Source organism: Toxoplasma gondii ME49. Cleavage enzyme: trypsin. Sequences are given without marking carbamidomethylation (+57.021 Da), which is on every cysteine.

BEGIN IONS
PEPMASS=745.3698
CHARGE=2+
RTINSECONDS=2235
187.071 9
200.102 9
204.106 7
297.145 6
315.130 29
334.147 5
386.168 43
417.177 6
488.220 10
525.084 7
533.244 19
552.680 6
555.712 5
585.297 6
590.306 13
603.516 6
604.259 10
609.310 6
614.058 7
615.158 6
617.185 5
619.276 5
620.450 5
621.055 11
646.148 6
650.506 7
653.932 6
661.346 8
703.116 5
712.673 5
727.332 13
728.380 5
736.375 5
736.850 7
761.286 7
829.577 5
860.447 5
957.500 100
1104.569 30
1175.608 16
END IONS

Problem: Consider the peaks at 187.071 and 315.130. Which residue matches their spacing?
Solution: Spacing 128.059 -> glutamine (Q), residue mass 128.059.

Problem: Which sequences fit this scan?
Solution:
#1 DAQAFPAQAGLGSEK (0.99)

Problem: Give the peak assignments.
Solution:
187.071  b2
200.102  int AQ
315.130  b3
386.168  b4
661.346  y7
736.850  parent-NH3^2
860.447  y9
957.500  y10
1104.569  y11
1175.608  y12

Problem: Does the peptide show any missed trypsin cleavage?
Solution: There are none.

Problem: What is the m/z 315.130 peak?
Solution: The ion b3 gives the peak at m/z 315.130; it corresponds to the first 3 residues (DAQ), charge 1+.

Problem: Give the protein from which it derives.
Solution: Uncharacterized protein (TGME49_245560, S8G005), residues 842 to 856.

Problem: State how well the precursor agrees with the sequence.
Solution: By calculation the m/z is 745.3677, which means an error of +2.8 ppm.